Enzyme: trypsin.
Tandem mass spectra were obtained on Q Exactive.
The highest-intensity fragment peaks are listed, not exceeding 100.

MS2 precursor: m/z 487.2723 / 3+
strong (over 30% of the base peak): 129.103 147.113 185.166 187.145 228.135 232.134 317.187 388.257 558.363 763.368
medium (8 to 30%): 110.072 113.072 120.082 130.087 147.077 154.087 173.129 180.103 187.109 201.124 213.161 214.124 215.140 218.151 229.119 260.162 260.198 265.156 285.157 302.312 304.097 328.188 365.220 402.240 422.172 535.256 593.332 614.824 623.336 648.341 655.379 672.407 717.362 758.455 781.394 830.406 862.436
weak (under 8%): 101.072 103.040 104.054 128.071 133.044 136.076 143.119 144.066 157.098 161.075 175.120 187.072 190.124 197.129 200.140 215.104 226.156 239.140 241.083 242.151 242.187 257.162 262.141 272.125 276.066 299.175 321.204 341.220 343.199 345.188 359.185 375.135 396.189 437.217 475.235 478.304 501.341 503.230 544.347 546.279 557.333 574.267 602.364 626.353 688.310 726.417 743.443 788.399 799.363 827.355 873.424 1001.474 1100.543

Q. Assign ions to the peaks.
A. y1 +K = 147.113, y2 +L = 260.198, y4 +GA = 388.257, y5 +I = 501.341, y6 +G = 558.363, y7 +N = 672.407, y8 +A = 743.443, y12 2+ = 623.336, b2 +TL = 215.140, b5 +KVD = 557.333, b6 +C[Carbamidomethyl] = 717.362, b6 2+ = 359.185, b7 +A = 788.399, y1-H2O = 129.103, y1-NH3 = 130.087, y2-H2O = 242.187, y7-NH3 = 655.379, y8-NH3 = 726.417, y10-NH3 = 1001.474, y11-NH3 = 1100.543, y12-NH3 2+ = 614.824, b2-H2O = 197.129, b13-H2O 2+ = 648.341, a2 = 187.145, int(GIG) = 228.135, int(IGA) = 242.151, int(NGI) = 285.157, int(GIGA) = 299.175, int(KVD) = 343.199, int(VDC[Carbamidomethyl]) = 375.135, int(KVDC[Carbamidomethyl]) = 503.230, immonium C(cam) = 133.044

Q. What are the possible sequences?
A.
1. TLKVDC[Carbamidomethyl]ANGIGALK: high

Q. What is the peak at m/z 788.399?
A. m/z 788.399, ion b7, the first 7 residues (TLKVDCA), charge 1+.

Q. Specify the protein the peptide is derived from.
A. Phosphoacetylglucosamine mutase (PGM3, A0A3Q1LUV2), residues 388 to 401.

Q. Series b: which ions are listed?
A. b2, b5, b6 and b7.

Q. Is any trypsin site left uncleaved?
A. 1, on the C-terminal side of K3.